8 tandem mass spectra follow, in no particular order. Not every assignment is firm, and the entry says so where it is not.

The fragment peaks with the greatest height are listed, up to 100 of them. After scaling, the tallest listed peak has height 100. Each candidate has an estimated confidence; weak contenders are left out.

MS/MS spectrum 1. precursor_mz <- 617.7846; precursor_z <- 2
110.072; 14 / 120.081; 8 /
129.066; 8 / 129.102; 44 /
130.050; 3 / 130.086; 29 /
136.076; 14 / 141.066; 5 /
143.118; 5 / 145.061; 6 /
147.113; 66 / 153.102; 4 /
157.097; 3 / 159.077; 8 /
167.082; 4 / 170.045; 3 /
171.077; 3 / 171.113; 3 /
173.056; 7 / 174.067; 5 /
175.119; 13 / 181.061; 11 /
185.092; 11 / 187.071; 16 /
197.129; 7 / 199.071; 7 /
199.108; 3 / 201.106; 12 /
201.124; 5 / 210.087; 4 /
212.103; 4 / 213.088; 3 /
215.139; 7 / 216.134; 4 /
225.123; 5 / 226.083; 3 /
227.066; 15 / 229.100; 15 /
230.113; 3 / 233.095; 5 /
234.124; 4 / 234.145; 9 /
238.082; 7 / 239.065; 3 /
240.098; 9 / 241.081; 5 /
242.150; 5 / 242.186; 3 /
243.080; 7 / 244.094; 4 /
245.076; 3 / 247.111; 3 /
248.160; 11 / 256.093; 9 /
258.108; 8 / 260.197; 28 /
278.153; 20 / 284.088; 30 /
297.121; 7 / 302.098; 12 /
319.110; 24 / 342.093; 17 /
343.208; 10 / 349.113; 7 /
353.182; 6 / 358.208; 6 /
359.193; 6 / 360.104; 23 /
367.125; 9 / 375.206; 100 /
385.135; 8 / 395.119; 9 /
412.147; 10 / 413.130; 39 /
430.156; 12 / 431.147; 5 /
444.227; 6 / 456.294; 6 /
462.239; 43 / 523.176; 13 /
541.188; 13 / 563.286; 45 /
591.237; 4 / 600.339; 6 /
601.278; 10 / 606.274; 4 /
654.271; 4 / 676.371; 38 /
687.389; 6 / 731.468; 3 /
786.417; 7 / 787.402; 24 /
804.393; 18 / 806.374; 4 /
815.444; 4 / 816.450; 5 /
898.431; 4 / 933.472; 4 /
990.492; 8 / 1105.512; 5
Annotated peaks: 147.113: y1, 278.153: y2, 375.206: y3, 462.239: y4, 563.286: y5, 676.371: y6, 933.472: y8, 990.492: y9, 1105.512: y10, 245.076: b2, 302.098: b3, 129.102: y1-H2O, 130.086: y1-NH3, 444.227: y4-H2O, 786.417: y7-H2O, 787.402: y7-NH3, 227.066: b2-H2O, 284.088: b3-H2O, 413.130: b4-H2O, 541.188: b5-H2O, 654.271: b6-H2O, 145.061: int N[+0.9840]G-CO, 157.097: int SP-CO, 159.077: int GE-CO, 167.082: int SP-H2O, 173.056: int N[+0.9840]G, 185.092: int SP, 187.071: int GE, 197.129: int LT-H2O, 201.106: int PM-CO, 215.139: int LT, 229.100: int PM, 230.113: int EQ-CO, 240.098: int EQ-H2O, 242.150: int QL, 258.108: int EQ, 430.156: int N[+0.9840]GEQ
Leading candidate: EN[+0.9840]GEQLTSPMK
Reliability: very high, 99%
Precursor error: -0.1 ppm | Matched intensity: 59% | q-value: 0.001

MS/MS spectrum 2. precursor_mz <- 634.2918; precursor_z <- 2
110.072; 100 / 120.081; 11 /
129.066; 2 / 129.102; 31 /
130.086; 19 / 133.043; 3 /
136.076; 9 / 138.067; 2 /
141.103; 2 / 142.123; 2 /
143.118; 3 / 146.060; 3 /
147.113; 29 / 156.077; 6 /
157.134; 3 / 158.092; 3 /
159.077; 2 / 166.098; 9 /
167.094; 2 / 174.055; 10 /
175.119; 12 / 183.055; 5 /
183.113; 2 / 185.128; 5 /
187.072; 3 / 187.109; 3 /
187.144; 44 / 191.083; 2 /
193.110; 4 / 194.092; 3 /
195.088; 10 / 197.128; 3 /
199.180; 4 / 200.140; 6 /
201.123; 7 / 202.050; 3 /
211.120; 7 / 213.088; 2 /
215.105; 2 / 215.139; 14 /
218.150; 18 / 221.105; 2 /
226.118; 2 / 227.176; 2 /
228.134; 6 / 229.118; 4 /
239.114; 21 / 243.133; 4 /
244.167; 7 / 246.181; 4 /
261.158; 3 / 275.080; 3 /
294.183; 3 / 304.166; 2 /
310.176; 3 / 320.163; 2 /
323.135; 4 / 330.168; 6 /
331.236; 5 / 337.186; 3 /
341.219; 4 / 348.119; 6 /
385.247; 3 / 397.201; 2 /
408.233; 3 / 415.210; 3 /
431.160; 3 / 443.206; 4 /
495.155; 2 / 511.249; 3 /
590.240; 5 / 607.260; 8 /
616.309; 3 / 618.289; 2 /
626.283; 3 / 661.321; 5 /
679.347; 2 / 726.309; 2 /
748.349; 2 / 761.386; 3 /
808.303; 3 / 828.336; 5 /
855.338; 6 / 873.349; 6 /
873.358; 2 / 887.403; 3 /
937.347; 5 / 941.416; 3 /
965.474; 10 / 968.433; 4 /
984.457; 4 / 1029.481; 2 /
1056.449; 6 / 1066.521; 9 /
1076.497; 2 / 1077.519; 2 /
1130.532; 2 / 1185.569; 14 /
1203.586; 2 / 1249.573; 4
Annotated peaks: 147.113: y1, 218.150: y2, 331.236: y3, 1029.481: y8, 1130.532: y9, 239.114: b2, 443.206: b4, 590.240: b5, 808.303: b6, 937.347: b7, 129.102: y1-H2O, 130.086: y1-NH3, 200.140: y2-H2O, 201.123: y2-NH3, 661.321: y5-NH3, 761.386: y6-CH4SO, 965.474: y8-CH4SO, 1066.521: y9-CH4SO, 221.105: b2-H2O, 873.349: b7-CH4SO, 211.120: a2, 415.210: a4, 495.155: int M[+15.9949]W[+31.9898]E, 110.072: immonium H, 120.081: immonium F
Leading candidate: HTGFM[+15.9949]W[+31.9898]EIAK
Reliability: high, 90%
Precursor error: -1.0 ppm | Matched intensity: 48% | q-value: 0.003

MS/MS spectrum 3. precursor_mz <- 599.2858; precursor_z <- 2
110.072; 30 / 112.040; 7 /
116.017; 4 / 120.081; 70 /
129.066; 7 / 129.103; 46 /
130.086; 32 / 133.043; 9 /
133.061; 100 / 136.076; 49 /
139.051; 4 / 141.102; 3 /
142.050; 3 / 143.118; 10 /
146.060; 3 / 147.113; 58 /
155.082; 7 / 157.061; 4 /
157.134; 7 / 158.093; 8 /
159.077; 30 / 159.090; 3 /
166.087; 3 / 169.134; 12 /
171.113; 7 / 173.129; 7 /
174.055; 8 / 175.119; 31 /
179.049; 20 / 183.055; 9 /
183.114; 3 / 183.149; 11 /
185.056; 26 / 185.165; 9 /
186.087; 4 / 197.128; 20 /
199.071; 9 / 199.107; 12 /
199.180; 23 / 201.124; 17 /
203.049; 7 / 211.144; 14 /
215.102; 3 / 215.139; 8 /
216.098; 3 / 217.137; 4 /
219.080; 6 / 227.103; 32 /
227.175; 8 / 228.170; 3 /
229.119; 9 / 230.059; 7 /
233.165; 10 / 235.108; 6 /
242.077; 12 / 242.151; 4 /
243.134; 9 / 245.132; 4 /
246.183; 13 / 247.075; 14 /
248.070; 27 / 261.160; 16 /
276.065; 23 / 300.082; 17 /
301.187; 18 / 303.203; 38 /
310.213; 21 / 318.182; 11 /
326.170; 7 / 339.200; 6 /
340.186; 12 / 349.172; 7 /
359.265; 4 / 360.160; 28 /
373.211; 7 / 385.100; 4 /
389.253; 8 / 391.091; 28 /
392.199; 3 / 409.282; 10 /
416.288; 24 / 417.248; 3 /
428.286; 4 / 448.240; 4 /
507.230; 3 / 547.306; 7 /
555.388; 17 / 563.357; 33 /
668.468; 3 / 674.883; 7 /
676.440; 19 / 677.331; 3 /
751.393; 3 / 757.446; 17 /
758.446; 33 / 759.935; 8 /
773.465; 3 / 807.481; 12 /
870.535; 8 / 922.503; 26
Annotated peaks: 147.113: y1, 246.183: y2, 303.203: y3, 416.288: y4, 563.357: y5, 676.440: y6, 807.481: y7, 922.503: y8, 276.065: b2, 391.091: b3, 129.103: y1-H2O, 130.086: y1-NH3, 228.170: y2-H2O, 248.070: a2, 318.182: int FLG, 360.160: int DMI, 392.199: int MIF, 417.248: int FLGV, 507.230: int DMIF, 120.081: immonium F, 133.043: immonium C(cam)
Leading candidate: N[+0.9840]C[+57.0215]DMIFLGVK
Reliability: very high, 99%
Precursor error: +0.1 ppm | Matched intensity: 36% | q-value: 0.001

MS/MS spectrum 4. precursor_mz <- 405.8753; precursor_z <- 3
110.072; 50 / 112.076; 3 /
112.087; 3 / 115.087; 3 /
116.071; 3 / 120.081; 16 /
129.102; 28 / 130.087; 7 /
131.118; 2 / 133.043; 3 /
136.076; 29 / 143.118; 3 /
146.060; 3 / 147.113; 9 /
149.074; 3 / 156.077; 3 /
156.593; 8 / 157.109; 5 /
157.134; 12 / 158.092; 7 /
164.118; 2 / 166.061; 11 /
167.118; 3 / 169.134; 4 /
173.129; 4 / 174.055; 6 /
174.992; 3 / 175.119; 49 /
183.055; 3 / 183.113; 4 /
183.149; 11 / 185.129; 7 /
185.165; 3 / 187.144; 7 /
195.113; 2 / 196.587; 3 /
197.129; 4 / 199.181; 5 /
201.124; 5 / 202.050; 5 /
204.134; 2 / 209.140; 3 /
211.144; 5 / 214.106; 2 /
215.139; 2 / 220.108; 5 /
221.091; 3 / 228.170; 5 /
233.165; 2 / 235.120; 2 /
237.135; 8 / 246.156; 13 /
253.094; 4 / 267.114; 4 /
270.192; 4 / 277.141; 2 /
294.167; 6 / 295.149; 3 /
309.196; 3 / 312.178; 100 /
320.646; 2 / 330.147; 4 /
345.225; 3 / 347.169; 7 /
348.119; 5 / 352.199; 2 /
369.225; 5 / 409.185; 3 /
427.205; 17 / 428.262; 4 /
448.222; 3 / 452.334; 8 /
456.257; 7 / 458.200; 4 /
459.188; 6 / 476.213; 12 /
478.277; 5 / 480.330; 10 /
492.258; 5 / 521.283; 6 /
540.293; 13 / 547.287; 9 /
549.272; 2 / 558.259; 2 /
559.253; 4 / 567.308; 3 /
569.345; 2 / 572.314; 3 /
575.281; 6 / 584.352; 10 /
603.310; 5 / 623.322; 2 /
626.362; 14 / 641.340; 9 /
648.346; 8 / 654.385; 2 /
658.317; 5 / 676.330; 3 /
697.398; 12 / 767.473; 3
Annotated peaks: 175.119: y1, 312.178: y2, 156.593: y2++, 427.205: y3, 214.106: y3++, 540.293: y4, 641.340: y5, 347.169: b2, 476.213: b3, 575.281: b4, 676.330: b5, 157.109: y1-H2O, 158.092: y1-NH3, 294.167: y2-H2O, 295.149: y2-NH3, 623.322: y5-H2O, 330.147: b2-NH3, 458.200: b3-H2O, 459.188: b3-NH3, 558.259: b4-NH3, 658.317: b5-H2O, 448.222: a3, 547.287: a4, 173.129: int VT-CO, 183.113: int VT-H2O, 187.144: int TL-CO, 197.129: int TL-H2O, 201.124: int VT, 215.139: int TL, 253.094: int DH, 348.119: int W[+31.9898]E, 110.072: immonium H, 112.087: immonium R-NH3
Leading candidate: KW[+31.9898]EVTLDHR
Reliability: high, 90%
Precursor error: -0.3 ppm | Matched intensity: 49% | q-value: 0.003

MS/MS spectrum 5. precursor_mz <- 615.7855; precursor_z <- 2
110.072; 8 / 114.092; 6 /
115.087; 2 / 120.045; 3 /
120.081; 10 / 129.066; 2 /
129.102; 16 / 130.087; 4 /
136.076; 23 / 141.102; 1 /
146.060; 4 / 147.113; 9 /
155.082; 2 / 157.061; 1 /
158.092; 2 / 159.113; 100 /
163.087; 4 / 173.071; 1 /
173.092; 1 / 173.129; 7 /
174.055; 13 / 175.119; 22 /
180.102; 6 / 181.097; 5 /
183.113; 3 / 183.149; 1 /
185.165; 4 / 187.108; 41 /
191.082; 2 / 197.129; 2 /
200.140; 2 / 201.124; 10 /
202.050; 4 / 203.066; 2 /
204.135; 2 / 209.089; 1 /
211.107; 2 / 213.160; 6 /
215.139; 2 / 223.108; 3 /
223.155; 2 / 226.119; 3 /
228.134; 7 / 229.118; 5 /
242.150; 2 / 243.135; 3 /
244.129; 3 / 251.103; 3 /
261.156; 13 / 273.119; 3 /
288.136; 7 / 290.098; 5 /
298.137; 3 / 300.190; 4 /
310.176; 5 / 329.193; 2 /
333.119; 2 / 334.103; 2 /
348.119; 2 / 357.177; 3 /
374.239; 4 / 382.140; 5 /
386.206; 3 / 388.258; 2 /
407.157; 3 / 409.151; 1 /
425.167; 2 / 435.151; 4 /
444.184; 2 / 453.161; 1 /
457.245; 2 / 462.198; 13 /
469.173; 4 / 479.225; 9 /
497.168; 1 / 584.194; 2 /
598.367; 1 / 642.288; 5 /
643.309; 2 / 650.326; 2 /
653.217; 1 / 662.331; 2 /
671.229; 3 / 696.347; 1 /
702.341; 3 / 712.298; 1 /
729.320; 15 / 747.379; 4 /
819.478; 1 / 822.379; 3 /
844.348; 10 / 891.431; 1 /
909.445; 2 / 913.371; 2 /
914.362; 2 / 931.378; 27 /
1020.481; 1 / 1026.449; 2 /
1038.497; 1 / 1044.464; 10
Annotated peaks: 147.113: y1, 261.156: y2, 479.225: y3, 642.288: y4, 729.320: y5, 844.348: y6, 931.378: y7, 1044.464: y8, 187.108: b2, 300.190: b3, 129.102: y1-H2O, 130.087: y1-NH3, 244.129: y2-NH3, 462.198: y3-NH3, 712.298: y5-NH3, 913.371: y7-H2O, 914.362: y7-NH3, 1026.449: y8-H2O, 159.113: a2, 173.129: int IS-CO, 183.113: int IS-H2O, 185.165: int VI-CO, 201.124: int IS, 203.066: int SD, 213.160: int VI, 223.108: int SY-CO, 251.103: int SY, 290.098: int SDS, 333.119: int W[+31.9898]N, 382.140: int YW[+31.9898], 453.161: int SDSY, 469.173: int SYW[+31.9898], 136.076: immonium Y
Leading candidate: SVISDSYW[+31.9898]NK
Reliability: high, 90%
Precursor error: +0.0 ppm | Matched intensity: 63% | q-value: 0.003

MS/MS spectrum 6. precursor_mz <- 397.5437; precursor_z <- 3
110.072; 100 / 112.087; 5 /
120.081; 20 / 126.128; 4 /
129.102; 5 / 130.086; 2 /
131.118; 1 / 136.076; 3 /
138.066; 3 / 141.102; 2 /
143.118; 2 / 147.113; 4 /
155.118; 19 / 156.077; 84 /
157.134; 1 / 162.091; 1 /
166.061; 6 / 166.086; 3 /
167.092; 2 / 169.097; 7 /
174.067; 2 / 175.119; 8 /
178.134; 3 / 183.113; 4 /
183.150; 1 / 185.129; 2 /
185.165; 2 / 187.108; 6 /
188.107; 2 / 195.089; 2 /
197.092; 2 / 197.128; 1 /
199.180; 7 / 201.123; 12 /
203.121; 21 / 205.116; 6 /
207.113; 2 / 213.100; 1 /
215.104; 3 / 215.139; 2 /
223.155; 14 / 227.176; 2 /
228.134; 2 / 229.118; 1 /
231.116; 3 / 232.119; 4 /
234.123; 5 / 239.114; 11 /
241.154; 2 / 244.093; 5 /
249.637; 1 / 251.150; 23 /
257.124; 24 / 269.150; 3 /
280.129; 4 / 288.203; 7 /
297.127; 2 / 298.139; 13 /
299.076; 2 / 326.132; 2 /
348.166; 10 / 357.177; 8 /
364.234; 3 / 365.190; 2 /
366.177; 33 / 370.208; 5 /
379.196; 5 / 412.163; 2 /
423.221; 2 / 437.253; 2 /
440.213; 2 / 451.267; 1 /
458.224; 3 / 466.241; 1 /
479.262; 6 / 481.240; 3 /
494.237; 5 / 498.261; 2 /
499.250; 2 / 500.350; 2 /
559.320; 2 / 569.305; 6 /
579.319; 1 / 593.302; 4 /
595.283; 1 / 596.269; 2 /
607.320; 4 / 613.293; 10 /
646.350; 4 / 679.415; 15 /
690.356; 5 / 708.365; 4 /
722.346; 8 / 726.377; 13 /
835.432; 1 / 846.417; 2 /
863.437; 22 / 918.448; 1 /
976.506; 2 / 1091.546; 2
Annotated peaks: 156.077: y1, 257.124: y2, 370.208: y3, 499.250: y4, 613.293: y5, 726.377: y6, 863.437: y7, 1091.546: y9, 215.104: b2, 138.066: y1-H2O, 239.114: y2-H2O, 481.240: y4-H2O, 595.283: y5-H2O, 596.269: y5-NH3, 708.365: y6-H2O, 846.417: y7-NH3, 423.221: y7-H2O++, 197.092: b2-H2O, 187.108: a2, 197.128: int LT-H2O, 201.123: int DL-CO, 215.139: int LT, 223.155: int LH-CO, 228.134: int IN, 229.118: int DL, 244.093: int NE, 251.150: int LH, 357.177: int INE, 364.234: int LHI, 365.190: int HIN, 366.177: int DLH, 458.224: int NELT, 479.262: int DLHI, 494.237: int HINE, 110.072: immonium H
Leading candidate: VDLHINELTH
Reliability: very high, 99%
Precursor error: +0.1 ppm | Matched intensity: 60% | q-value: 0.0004

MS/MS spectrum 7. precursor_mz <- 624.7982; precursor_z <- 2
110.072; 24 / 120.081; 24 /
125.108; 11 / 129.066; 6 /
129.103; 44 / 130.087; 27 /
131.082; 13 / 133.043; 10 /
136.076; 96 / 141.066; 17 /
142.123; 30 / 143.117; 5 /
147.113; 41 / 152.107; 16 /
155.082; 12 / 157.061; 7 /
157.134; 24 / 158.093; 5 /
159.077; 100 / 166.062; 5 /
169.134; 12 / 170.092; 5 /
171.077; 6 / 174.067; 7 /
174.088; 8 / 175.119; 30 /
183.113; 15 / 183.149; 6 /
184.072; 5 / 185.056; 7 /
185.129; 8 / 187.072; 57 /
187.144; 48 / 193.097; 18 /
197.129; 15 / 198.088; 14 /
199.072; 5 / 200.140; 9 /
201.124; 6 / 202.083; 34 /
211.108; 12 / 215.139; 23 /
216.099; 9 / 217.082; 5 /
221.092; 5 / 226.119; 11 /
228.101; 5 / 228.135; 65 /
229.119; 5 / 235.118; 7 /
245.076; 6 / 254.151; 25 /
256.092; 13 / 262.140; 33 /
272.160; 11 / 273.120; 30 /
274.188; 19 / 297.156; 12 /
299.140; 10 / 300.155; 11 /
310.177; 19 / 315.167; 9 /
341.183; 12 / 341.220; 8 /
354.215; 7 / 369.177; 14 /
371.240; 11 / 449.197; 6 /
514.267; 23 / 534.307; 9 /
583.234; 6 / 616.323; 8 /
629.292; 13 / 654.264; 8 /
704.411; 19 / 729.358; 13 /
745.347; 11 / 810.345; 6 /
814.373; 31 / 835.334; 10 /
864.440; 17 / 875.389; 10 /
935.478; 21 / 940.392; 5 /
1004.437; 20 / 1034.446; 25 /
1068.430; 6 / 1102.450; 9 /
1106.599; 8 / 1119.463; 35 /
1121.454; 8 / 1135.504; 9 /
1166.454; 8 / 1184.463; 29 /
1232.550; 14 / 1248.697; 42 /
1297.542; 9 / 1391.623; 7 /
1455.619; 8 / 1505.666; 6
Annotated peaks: 147.113: y1, 310.177: y2, 514.267: y4, 629.292: y5, 814.373: y7, 1135.504: y10, 215.139: b2, 272.160: b3, 129.103: y1-H2O, 130.087: y1-NH3, 197.129: b2-H2O, 254.151: b3-H2O, 187.144: a2, 120.081: immonium F, 136.076: immonium Y
Leading candidate: LTGYGQN[+0.9840]GFYK
Reliability: very high, 99%
Precursor error: -0.3 ppm | Matched intensity: 27% | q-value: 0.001

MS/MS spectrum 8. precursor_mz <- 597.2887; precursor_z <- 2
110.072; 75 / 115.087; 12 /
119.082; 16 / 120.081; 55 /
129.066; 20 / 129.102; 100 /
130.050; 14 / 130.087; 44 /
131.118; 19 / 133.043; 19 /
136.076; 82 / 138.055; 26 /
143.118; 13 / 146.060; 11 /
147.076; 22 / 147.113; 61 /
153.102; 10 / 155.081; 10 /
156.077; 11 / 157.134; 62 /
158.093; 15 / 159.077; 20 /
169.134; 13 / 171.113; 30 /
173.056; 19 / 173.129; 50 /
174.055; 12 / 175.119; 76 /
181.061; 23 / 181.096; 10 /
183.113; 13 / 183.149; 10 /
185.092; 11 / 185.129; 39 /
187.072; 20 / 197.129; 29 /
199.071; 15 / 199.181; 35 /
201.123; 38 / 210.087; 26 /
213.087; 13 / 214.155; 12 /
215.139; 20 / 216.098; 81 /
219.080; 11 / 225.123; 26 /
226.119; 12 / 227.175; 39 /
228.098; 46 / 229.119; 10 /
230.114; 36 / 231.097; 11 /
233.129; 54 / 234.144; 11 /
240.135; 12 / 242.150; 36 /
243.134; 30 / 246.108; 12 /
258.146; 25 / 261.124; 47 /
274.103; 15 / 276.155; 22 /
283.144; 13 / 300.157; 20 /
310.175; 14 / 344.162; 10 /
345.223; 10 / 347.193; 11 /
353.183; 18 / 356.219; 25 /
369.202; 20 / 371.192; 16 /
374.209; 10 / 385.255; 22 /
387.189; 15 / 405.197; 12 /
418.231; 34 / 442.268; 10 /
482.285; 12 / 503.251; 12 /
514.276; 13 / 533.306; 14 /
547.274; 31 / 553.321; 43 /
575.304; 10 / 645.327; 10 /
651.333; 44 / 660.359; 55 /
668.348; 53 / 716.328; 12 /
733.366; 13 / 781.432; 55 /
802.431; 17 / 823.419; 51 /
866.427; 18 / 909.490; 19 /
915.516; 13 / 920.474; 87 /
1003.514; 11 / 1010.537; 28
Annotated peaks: 147.113: y1, 276.155: y2, 347.193: y3, 418.231: y4, 547.274: y5, 660.359: y6, 823.419: y7, 920.474: y8, 173.056: b2, 274.103: b3, 129.102: y1-H2O, 130.087: y1-NH3, 258.146: y2-H2O, 1003.514: y9-H2O, 246.108: a3, 374.209: int PYI, 503.251: int PYIE, 645.327: int PYIEAA, 136.076: immonium Y
Leading candidate: DGTPYIEAAEK
Reliability: low, 50%
Other candidates: DGTPYLEAAEK [low, 50%]

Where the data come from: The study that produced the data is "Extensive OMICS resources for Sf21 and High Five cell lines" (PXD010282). The study covers Spodoptera frugiperda and Trichoplusia ni. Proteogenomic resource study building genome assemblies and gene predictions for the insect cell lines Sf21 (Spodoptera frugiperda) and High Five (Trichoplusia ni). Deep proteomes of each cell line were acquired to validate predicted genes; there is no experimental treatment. The peptides result from digestion with trypsin. Peaks come from MaxQuant's processed lists, in which most multiply charged fragments are given as 1+.